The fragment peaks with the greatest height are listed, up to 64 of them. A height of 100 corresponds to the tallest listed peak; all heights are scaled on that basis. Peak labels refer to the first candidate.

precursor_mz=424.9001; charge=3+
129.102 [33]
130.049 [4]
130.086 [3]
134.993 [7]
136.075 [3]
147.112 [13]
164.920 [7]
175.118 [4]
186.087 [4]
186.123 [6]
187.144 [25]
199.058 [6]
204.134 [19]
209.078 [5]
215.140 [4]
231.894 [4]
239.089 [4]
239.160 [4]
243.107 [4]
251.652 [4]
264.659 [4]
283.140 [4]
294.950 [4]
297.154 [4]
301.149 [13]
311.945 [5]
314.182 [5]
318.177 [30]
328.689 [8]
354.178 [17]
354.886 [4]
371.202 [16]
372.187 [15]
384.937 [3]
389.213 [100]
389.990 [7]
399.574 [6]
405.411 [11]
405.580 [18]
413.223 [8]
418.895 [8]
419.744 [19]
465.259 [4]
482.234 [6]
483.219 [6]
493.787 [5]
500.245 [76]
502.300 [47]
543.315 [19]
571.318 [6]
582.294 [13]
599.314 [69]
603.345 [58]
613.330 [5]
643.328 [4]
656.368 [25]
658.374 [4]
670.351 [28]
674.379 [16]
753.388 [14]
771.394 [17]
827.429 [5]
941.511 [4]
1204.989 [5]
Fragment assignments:
- 147.112: y1 +K
- 204.134: y2 +G
- 318.177: y3 +N
- 389.213: y4 +A
- 502.300: y5 +I
- 251.652: y5++
- 603.345: y6 +T
- 674.379: y7 +A
- 186.123: b2 +KG
- 314.182: b3 +Q
- 371.202: b4 +G
- 500.245: b5 +E
- 599.314: b6 +V
- 670.351: b7 +A
- 771.394: b8 +T
- 129.102: y1-H2O
- 130.086: y1-NH3
- 301.149: y3-NH3
- 372.187: y4-NH3
- 656.368: y7-H2O
- 328.689: y7-H2O++
- 941.511: y10-H2O
- 297.154: b3-NH3
- 354.178: b4-NH3
- 482.234: b5-H2O
- 483.219: b5-NH3
- 753.388: b8-H2O
- 571.318: a6
- 418.895: p-H2O+++
- 186.087: int(GQ)
- 187.144: int(TI-CO)
- 215.140: int(TI)
- 243.107: int(GQG)
What it could be: {"KGQGEVATIANGK": 0.99}
Modified residues: none; Monoisotopic mass: 1271.6834 Da; Explained intensity: 77%; Backbone bonds with an ion: 11 of 12; Neutral mass: 1271.678 Da; Order taken from the database: K1-G2

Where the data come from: The sample material stems from Homo sapiens. The data were collected using HCD fragmentation.